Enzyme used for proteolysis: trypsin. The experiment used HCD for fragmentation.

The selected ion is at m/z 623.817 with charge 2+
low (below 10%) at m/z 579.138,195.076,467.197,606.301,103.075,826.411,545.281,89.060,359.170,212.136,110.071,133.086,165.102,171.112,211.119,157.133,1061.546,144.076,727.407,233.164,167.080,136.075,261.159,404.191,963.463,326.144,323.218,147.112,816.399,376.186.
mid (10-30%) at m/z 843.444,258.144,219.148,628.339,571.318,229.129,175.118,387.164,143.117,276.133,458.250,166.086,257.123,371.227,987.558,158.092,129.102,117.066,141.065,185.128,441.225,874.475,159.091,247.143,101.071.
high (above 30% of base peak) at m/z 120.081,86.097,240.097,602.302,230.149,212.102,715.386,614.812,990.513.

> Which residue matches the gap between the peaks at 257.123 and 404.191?
The match is phenylalanine (F): gap 147.068, residue mass 147.068.

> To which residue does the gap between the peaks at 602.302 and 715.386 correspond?
Subtraction gives 113.084, which matches the residue mass of leucine or isoleucine (L/I) (113.084).

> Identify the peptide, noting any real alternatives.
{"(+57.02)-QAFQIGSPWR": "very likely, 85%"}

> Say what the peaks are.
120.08 immonium F
86.10 immonium L/I
240.10 b2-17
602.30 y5
715.39 y6
614.81 precursor-18^2
990.51 y8
843.44 y7
258.14 int(IGS)
229.13 a2
175.12 y1
387.16 b3-17
143.12 int(IG-28)
276.13 int(FQ)
458.25 y3
257.12 b2
158.09 a1
441.23 y3-17
159.09 immonium W
101.07 immonium Q
826.41 y7-17
545.28 y4
171.11 int(IG)
1061.55 y9
404.19 b3

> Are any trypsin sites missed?
No missed cleavages.

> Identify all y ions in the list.
y1, y3, y4, y5, y6, y7, y8 and y9.